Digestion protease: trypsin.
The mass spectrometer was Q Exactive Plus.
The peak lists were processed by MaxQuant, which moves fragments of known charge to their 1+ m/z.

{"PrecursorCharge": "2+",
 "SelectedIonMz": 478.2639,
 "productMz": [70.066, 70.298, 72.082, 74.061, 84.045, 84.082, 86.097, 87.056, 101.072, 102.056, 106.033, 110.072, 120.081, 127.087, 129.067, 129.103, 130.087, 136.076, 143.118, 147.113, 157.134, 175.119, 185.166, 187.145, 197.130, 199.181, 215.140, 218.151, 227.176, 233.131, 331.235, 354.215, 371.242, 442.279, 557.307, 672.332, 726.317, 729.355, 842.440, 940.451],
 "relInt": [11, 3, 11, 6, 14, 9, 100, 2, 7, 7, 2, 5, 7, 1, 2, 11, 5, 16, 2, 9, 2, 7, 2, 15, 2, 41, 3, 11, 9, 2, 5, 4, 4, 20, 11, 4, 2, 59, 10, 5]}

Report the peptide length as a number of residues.
Its length is 9 residues.

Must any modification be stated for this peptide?
No reportable modification.

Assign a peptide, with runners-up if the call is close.
LLGDDAPVR, probability 99%

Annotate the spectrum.
70.066 -> imm(P), 72.082 -> imm(V), 86.097 -> imm(L/I), 175.119 -> y1, 197.130 -> internal-PV, 199.181 -> a2, 227.176 -> b2, 354.215 -> y3-NH3, 371.242 -> y3, 442.279 -> y4, 557.307 -> y5, 672.332 -> y6, 729.355 -> y7, 842.440 -> y8

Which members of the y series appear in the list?
y1, y3, y4, y5, y6, y7 and y8.